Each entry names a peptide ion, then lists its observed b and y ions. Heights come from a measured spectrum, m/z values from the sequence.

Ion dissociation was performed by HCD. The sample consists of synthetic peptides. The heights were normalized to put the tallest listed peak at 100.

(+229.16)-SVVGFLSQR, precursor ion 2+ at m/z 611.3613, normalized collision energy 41
BEGIN PEAKS
    175.119 85 = y1
    303.178 11 = y2
    317.202 64 = b1
    390.210 12 = y3
    416.271 58 = b2
    503.294 8 = y4
    515.339 36 = b3
    572.361 100 = b4
    650.362 6 = y5
    707.383 26 = y6
    719.429 85 = b5
    806.452 22 = y7
    832.513 21 = b6
    905.520 15 = y8
    919.545 8 = b7
END PEAKS

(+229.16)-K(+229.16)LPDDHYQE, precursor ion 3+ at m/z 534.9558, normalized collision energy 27
BEGIN PEAKS
    148.060 2 = y1
    276.119 14 = y2
    294.218 2 = b1++
    350.760 4 = b2++
    439.182 7 = y3
    456.800 23 = b4++
    514.313 46 = b5++
    576.241 1 = y4
    582.843 100 = b6++
    664.374 51 = b7++
    691.268 4 = y5
    728.403 3 = b8++
    903.348 1 = y7
END PEAKS

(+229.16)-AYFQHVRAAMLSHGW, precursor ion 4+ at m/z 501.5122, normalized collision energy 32
BEGIN PEAKS
    205.097 32 = y1
    262.119 51 = y2
    301.207 16 = b1
    377.880 8 = b7+++
    399.178 19 = y3
    401.559 5 = b8+++
    422.217 19 = y11+++
    425.238 32 = b9+++
    438.732 11 = b5++
    464.271 100 = b2
    468.918 16 = b10+++
    486.210 14 = y4
    488.266 14 = b6++
    506.613 11 = b11+++
    514.758 11 = y9++
    535.624 19 = b12+++
    564.293 38 = y10++
    566.317 11 = b7++
    581.310 14 = b13+++
    599.294 11 = y5
    600.317 30 = b14+++
    601.835 3 = b8++
    611.339 59 = b3
    632.822 81 = y11++
    637.354 30 = b9++
    696.851 14 = y12++
    702.874 49 = b10++
    739.398 30 = b4
    759.416 38 = b11++
    802.932 76 = b12++
END PEAKS

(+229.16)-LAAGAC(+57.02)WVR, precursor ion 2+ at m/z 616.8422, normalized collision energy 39
BEGIN PEAKS
    175.119 100 = y1
    274.187 10 = y2
    343.254 57 = b1
    414.291 38 = b2
    460.267 10 = y3
    485.328 20 = b3
    542.350 35 = b4
    613.387 49 = b5
    620.297 5 = y4
    691.334 3 = y5
    748.356 10 = y6
    773.418 58 = b6
    819.393 17 = y7
    890.430 39 = y8
    959.497 9 = b7
END PEAKS

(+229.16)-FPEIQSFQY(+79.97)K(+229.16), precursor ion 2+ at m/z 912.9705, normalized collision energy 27
BEGIN PEAKS
    376.276 11 = y1
    377.239 100 = b1
    474.291 2 = b2
    603.334 15 = b3
    611.807 1 = y7++
    619.305 7 = y2
    716.418 11 = b4
    724.855 20 = y9++
    747.364 3 = y3
    844.477 13 = b5
    894.432 6 = y4
    931.509 5 = b6
    981.464 15 = y5
    1078.577 2 = b7
    1109.523 2 = y6
    1206.636 2 = b8
    1222.607 6 = y7
    1448.702 27 = y9
END PEAKS

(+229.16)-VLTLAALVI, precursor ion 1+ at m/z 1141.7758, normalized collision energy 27
BEGIN PEAKS
    329.239 6 = b1
    442.323 10 = b2
    543.370 18 = b3
    656.454 28 = b4
    727.492 48 = b5
    798.529 73 = b6
    911.613 100 = b7
    1010.681 79 = b8
END PEAKS

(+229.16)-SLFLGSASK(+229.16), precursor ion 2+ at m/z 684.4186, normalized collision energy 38
BEGIN PEAKS
    317.202 88 = b1
    376.276 42 = y1
    430.286 89 = b2
    463.308 39 = y2
    534.345 26 = y3
    577.355 99 = b3
    621.377 27 = y4
    678.398 100 = y5
    690.439 42 = b4
    747.460 20 = b5
    791.482 45 = y6
    834.492 18 = b6
    905.529 12 = b7
    938.551 33 = y7
    992.561 7 = b8
    1051.635 14 = y8
END PEAKS